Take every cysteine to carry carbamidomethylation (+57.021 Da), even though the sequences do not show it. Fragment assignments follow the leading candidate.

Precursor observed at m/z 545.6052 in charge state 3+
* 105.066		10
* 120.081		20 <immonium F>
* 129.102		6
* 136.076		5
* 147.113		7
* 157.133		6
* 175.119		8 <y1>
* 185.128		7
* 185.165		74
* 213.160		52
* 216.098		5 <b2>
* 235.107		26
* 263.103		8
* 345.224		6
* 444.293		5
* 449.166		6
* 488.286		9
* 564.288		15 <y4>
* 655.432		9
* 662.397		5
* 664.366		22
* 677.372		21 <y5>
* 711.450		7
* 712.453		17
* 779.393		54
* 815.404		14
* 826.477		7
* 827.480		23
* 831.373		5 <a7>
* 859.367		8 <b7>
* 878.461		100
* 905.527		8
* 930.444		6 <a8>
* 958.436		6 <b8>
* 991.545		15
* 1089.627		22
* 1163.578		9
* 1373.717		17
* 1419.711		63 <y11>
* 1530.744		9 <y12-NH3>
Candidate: SQGERDWVLNQFR
Confidence in the match: fairly confident, 90%
Runners-up: -
Mods: none
Formula: C71H107N23O22
Matched intensity: 23%
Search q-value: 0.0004

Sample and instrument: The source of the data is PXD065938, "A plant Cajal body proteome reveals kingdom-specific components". The sample was sourced from Nicotiana benthamiana. Recorded for this sample: material: leaf nuclear fractions and isolated Cajal bodies; extract: fluorescence-activated sorted nuclei and particles, crosslink reversed; method: label-free, Orbitrap Exploris 480, top20 HCD; pooled peak list. Cleavage enzyme: trypsin. Multiply charged fragments may be listed at their singly charged m/z, since the data were charge-deconvoluted.